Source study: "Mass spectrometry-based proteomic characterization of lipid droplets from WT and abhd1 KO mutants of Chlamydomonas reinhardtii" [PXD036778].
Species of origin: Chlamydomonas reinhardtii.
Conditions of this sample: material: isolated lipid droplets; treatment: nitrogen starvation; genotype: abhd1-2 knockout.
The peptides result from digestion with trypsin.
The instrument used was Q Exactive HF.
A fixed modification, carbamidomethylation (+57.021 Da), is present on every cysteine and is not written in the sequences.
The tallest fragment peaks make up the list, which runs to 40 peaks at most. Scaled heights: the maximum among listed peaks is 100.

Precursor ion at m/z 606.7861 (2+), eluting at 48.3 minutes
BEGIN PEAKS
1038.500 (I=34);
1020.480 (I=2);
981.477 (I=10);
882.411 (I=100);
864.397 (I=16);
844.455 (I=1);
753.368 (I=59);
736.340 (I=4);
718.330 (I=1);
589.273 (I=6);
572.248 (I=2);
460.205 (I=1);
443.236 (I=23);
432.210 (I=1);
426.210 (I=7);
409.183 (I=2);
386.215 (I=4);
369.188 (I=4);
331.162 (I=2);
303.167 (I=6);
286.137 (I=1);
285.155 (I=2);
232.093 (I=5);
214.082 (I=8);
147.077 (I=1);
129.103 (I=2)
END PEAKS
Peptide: SSGVEFYGPNR
Estimated confidence: very strong
Mods: none; Calculated monoisotopic mass: 1211.5571 Da; Backbone bonds with an ion: 6 of 10; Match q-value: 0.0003; Residues whose order the peaks leave open: F6-Y7, P9-R11
Ion assignments:
BEGIN PEAKS
1038.500 (I=34) <y9>;
1020.480 (I=2) <unknown>;
981.477 (I=10) <y8>;
882.411 (I=100) <y7>;
864.397 (I=16) <y7-H2O>;
844.455 (I=1) <unknown>;
753.368 (I=59) <y6>;
736.340 (I=4) <y6-NH3>;
718.330 (I=1) <unknown>;
589.273 (I=6) <unknown>;
572.248 (I=2) <unknown>;
460.205 (I=1) <b5>;
443.236 (I=23) <y4>;
432.210 (I=1) <a5>;
426.210 (I=7) <y4-NH3>;
409.183 (I=2) <unknown>;
386.215 (I=4) <y3>;
369.188 (I=4) <y3-NH3>;
331.162 (I=2) <b4>;
303.167 (I=6) <a4>;
286.137 (I=1) <unknown>;
285.155 (I=2) <unknown>;
232.093 (I=5) <b3>;
214.082 (I=8) <b3-H2O>;
147.077 (I=1) <a2>;
129.103 (I=2) <unknown>
END PEAKS